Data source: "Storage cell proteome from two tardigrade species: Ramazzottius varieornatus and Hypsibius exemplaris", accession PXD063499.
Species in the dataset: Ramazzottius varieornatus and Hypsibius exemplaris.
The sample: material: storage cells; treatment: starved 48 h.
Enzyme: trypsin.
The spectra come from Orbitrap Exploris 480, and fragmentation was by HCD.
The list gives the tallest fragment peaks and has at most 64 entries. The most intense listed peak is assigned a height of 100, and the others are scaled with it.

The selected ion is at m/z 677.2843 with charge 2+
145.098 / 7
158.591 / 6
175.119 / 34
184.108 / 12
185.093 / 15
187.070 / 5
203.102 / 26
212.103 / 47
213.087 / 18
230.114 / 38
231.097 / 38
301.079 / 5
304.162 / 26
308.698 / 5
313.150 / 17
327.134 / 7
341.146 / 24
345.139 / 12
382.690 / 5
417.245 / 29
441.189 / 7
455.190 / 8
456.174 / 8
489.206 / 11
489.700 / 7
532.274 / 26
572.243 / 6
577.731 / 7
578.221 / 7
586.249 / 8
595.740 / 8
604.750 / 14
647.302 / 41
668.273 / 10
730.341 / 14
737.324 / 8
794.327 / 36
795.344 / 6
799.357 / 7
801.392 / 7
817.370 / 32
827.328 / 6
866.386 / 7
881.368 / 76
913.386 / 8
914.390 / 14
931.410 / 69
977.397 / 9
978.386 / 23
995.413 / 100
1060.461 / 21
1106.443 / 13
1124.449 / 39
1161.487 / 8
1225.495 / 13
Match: GATENSM[+15.9949]DDIER
Match confidence: almost certain
Modifications: oxidation on M7 | Theoretical neutral mass: 1352.5514 Da | Mass error: +1.9 ppm | Backbone bonds with an ion: 10 of 11 | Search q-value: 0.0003 | Species: Ramazzottius varieornatus | Stretches of unproven order: G1-A2
Marked peaks: 175.119 y1 | 304.162 y2 | 417.245 y3 | 532.274 y4 | 647.302 y5 | 794.327 y6 | 881.368 y7 | 441.189 y7++ | 995.413 y8 | 1124.449 y9 | 1225.495 y10 | 230.114 b3 | 730.341 y6-CH4SO | 817.370 y7-CH4SO | 931.410 y8-CH4SO | 977.397 y8-H2O | 978.386 y8-NH3 | 489.206 y8-H2O++ | 489.700 y8-NH3++ | 1060.461 y9-CH4SO | 1106.443 y9-H2O | 604.750 y10-NH3++ | 212.103 b3-H2O | 341.146 b4-H2O | 455.190 b5-H2O | 456.174 b5-NH3 | 668.273 p-H2O++ | 203.102 int TE-CO | 213.087 int TE-H2O | 231.097 int TE | 345.139 int TEN